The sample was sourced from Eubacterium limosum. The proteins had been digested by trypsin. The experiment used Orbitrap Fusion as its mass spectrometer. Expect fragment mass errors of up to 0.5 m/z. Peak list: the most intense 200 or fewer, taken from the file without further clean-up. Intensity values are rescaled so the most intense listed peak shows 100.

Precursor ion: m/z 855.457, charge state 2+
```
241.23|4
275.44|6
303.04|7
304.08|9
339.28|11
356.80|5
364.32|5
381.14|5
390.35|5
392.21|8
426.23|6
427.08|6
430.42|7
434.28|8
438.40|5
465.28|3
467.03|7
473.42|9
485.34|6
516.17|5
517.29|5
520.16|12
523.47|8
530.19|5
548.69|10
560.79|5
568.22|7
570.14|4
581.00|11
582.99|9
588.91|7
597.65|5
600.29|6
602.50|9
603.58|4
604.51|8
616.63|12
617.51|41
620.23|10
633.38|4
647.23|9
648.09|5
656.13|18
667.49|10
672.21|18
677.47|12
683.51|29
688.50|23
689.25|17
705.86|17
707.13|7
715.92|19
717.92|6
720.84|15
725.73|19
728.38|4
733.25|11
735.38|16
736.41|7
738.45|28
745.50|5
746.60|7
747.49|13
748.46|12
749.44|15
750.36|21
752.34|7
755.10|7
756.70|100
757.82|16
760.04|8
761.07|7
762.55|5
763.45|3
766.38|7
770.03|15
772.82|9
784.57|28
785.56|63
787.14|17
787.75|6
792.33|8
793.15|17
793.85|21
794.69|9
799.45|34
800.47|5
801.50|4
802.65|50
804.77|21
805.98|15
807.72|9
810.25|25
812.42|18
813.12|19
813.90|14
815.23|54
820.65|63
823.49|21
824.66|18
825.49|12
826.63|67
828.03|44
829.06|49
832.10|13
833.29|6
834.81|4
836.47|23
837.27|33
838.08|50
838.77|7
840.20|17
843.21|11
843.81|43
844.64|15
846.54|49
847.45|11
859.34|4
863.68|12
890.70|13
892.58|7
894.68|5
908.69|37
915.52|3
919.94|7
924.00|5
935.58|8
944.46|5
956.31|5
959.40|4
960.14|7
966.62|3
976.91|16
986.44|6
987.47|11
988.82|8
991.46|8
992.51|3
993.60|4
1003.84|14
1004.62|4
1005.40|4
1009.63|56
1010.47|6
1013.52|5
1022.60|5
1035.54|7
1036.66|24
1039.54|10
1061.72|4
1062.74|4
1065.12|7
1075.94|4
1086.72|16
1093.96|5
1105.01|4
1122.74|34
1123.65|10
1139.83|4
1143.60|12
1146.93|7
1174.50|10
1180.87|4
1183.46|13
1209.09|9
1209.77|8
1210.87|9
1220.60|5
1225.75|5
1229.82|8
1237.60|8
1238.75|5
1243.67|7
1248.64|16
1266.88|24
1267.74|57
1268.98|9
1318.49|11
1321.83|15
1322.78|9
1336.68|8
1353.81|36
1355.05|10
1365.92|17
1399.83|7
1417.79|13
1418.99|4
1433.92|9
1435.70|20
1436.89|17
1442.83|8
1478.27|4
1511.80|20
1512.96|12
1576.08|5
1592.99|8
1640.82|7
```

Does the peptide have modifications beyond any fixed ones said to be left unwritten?
Modifications to report: none.

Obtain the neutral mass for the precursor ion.
1708.899 Da, which is the difference m/z − 1.00728 multiplied by 2.

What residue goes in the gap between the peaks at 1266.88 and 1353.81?
gap=86.93; residue=serine (S); residue mass=87.03

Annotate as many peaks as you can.
275.44: y2, 390.35: y3, 617.51: y6, 688.50: y7, 908.69: y9, 1009.63: y10, 1122.74: y11, 1209.77: y12, 1266.88: y13, 1353.81: y14, 677.47: y14²⁺, 1511.80: y16, 756.70: y16²⁺, 802.65: b9, 1022.60: b11, 1592.99: y17-H2O, 339.28: b4-H2O, 683.51: b8-H2O, 784.57: b9-H2O, 1417.79: b16-H2O, 473.42: a6, 846.54: prec-H2O²⁺, 1010.47: y10 isotope, 1123.65: y11 isotope, 1512.96: y16 isotope

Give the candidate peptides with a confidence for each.
VVGTSGSLTGYAGGIDKK - near certain, 99%

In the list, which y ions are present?
y2, y3, y6, y7, y9, y10, y11, y12, y13, y14 and y16.

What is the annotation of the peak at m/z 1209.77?
Assignment for m/z 1209.77: y12, i.e. the last 12 residues (SLTGYAGGIDKK), charge 1+.